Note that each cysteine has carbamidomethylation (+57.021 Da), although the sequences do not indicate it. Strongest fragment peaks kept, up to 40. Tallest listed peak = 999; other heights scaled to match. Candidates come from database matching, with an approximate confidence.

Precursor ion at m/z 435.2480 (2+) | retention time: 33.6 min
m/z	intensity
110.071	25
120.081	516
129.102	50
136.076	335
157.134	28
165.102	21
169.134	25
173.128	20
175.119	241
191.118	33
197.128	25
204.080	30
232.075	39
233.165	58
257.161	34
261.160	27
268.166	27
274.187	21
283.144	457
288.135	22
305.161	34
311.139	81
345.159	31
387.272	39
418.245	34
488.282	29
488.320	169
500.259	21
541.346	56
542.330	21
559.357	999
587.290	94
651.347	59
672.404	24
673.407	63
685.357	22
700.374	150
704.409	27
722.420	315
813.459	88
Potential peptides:
#1 FYATLVR [99%]
Formula: C42H64N10O10; Calculated mass: 868.4807 Da; Mass error: +0.9 ppm; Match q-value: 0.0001; Source protein: AT-rich interactive domain-containing protein 1B (ARID1B, Q8NFD5); Taxon: Homo sapiens; Stretches of unproven order: none
Fragment matches:
559.36	y5
120.08	immonium F
283.14	a2
136.08	immonium Y
722.42	y6
175.12	y1
488.32	y4
311.14	b2
541.35	y5-H2O
387.27	y3
257.16	y2-NH3
704.41	y6-H2O
274.19	y2
542.33	y5-NH3

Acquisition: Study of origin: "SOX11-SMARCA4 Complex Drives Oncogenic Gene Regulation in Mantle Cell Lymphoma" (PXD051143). The sample analysed here came from Homo sapiens. Sample conditions: strain: JVM2; material: nuclear protein extract; genotype: BioID2 only (control); treatment: doxycycline 0.1 ug/mL and biotin 50 uM; time: 24 h; extract: streptavidin pull-down of biotinylated proteins. Digestion enzyme: trypsin. Instrument and fragmentation method: Orbitrap Fusion Lumos, HCD.